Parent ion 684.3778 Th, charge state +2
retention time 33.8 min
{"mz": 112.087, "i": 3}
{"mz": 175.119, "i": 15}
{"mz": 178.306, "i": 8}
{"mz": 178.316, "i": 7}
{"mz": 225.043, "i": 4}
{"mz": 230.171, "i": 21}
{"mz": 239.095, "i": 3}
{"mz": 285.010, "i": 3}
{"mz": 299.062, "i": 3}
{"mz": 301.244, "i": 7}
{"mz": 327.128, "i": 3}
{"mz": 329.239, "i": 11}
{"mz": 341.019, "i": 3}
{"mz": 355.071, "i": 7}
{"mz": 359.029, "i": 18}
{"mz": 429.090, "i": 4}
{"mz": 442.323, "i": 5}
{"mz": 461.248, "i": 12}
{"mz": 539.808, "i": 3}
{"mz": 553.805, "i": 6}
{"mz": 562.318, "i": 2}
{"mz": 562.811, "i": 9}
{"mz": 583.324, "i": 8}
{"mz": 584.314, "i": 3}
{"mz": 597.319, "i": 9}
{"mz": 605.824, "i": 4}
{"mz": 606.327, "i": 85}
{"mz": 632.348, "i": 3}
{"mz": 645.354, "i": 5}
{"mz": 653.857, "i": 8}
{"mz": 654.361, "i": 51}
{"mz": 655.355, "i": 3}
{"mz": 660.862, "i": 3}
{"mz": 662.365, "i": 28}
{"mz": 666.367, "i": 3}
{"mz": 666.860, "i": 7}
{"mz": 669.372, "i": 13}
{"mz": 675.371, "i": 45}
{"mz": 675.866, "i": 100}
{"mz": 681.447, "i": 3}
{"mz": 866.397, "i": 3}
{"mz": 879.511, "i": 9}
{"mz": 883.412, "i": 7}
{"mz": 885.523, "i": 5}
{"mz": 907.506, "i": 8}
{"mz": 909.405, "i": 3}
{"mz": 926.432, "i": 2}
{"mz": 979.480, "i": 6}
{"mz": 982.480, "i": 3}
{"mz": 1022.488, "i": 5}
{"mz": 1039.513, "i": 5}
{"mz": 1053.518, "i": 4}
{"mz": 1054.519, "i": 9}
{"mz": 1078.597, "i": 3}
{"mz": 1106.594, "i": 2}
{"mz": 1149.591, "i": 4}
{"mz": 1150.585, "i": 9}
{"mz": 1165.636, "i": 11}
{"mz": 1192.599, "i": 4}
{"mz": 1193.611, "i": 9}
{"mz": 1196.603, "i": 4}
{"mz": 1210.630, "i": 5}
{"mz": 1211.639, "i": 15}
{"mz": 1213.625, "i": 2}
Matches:
  [TMT6plex]-VITVNEAQSR and a sodium ion in place of a proton (+21.982 Da), position not fixed by the fragments [0.60]
Precursor neutral mass: 1366.741 Da
Ions assigned:
{"mz": 112.087, "i": 3} [imm. R-NH3]
{"mz": 175.119, "i": 15} [y1]
{"mz": 178.306, "i": 8} [unknown]
{"mz": 178.316, "i": 7} [unknown]
{"mz": 225.043, "i": 4} [unknown]
{"mz": 230.171, "i": 21} [intact tag]
{"mz": 239.095, "i": 3} [unknown]
{"mz": 285.010, "i": 3} [unknown]
{"mz": 299.062, "i": 3} [unknown]
{"mz": 301.244, "i": 7} [a1]
{"mz": 327.128, "i": 3} [unknown]
{"mz": 329.239, "i": 11} [b1]
{"mz": 341.019, "i": 3} [unknown]
{"mz": 355.071, "i": 7} [unknown]
{"mz": 359.029, "i": 18} [unknown]
{"mz": 429.090, "i": 4} [unknown]
{"mz": 442.323, "i": 5} [b2]
{"mz": 461.248, "i": 12} [y4]
{"mz": 539.808, "i": 3} [unknown]
{"mz": 553.805, "i": 6} [unknown]
{"mz": 562.318, "i": 2} [unknown]
{"mz": 562.811, "i": 9} [unknown]
{"mz": 583.324, "i": 8} [unknown]
{"mz": 584.314, "i": 3} [unknown]
{"mz": 597.319, "i": 9} [unknown]
{"mz": 605.824, "i": 4} [unknown]
{"mz": 606.327, "i": 85} [unknown]
{"mz": 632.348, "i": 3} [unknown]
{"mz": 645.354, "i": 5} [unknown]
{"mz": 653.857, "i": 8} [unknown]
{"mz": 654.361, "i": 51} [unknown]
{"mz": 655.355, "i": 3} [unknown]
{"mz": 660.862, "i": 3} [unknown]
{"mz": 662.365, "i": 28} [unknown]
{"mz": 666.367, "i": 3} [unknown]
{"mz": 666.860, "i": 7} [unknown]
{"mz": 669.372, "i": 13} [unknown]
{"mz": 675.371, "i": 45} [p-H2O++]
{"mz": 675.866, "i": 100} [p-NH3++]
{"mz": 681.447, "i": 3} [unknown]
{"mz": 866.397, "i": 3} [unknown]
{"mz": 879.511, "i": 9} [a6]
{"mz": 883.412, "i": 7} [unknown]
{"mz": 885.523, "i": 5} [unknown]
{"mz": 907.506, "i": 8} [b6]
{"mz": 909.405, "i": 3} [y8-NH3]
{"mz": 926.432, "i": 2} [y8]
{"mz": 979.480, "i": 6} [unknown]
{"mz": 982.480, "i": 3} [unknown]
{"mz": 1022.488, "i": 5} [y9-NH3]
{"mz": 1039.513, "i": 5} [y9]
{"mz": 1053.518, "i": 4} [unknown]
{"mz": 1054.519, "i": 9} [unknown]
{"mz": 1078.597, "i": 3} [unknown]
{"mz": 1106.594, "i": 2} [b8]
{"mz": 1149.591, "i": 4} [unknown]
{"mz": 1150.585, "i": 9} [unknown]
{"mz": 1165.636, "i": 11} [unknown]
{"mz": 1192.599, "i": 4} [unknown]
{"mz": 1193.611, "i": 9} [unknown]
{"mz": 1196.603, "i": 4} [unknown]
{"mz": 1210.630, "i": 5} [unknown]
{"mz": 1211.639, "i": 15} [unknown]
{"mz": 1213.625, "i": 2} [unknown]

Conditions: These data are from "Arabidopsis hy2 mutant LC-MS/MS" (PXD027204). Taxonomy: Arabidopsis thaliana. Conditions of this sample: strain: Col-4; material: seedlings; genotype: wild type; medium: half-strength Murashige and Skoog, 1% sucrose, agar; fraction: 5. The proteins underwent trypsin digestion. MS/MS on Orbitrap Fusion Lumos, fragmentation by HCD.